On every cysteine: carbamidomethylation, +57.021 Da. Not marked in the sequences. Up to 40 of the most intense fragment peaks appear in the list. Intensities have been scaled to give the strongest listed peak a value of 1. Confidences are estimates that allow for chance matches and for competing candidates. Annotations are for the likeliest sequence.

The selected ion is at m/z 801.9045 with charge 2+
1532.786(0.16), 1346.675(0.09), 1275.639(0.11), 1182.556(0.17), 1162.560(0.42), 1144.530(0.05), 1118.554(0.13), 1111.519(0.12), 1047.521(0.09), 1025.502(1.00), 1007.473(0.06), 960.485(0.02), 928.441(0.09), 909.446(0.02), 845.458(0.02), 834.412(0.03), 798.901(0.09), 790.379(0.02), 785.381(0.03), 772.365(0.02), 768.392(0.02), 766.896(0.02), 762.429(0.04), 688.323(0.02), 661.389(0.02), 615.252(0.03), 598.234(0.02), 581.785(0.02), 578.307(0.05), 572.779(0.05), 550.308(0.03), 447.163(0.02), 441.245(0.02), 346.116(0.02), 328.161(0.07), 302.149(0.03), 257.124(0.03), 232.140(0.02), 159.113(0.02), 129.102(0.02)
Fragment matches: 1025.502 (y9), 1162.560 (y10 +H), 581.785 (y10^2), 1275.639 (y11 +I), 1346.675 (y12 +A), 257.124 (b3 +GAQ), 328.161 (b4 +A), 441.245 (b5 +I), 578.307 (b6 +H), 572.779 (y10-H2O^2), 550.308 (a6)
First choice: GAQAIHPGYGFLSER
Confidence in the match: 90%
PTMs: none | Molecular formula: C72H107N21O21 | Mass error: -0.4 ppm | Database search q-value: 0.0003 | From protein: Biotin carboxylase (PPAR00522_LOCUS12095, A0A7S0YER7) | Residues: 114-128 | Precursor neutral mass: 1601.794 Da | Stretches of unproven order: G1-Q3, P7-R15

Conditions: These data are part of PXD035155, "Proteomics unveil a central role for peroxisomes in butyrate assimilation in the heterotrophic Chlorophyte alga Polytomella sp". Organism: Polytomella sp. SAG 198.80. Experimental condition: strain: SAG 198.80; material: cells; medium: HBP medium with butyrate (1 gC/L); time: exponential growth phase. The protein sample was treated with trypsin for digestion. Tandem mass spectra were obtained on Q Exactive HF.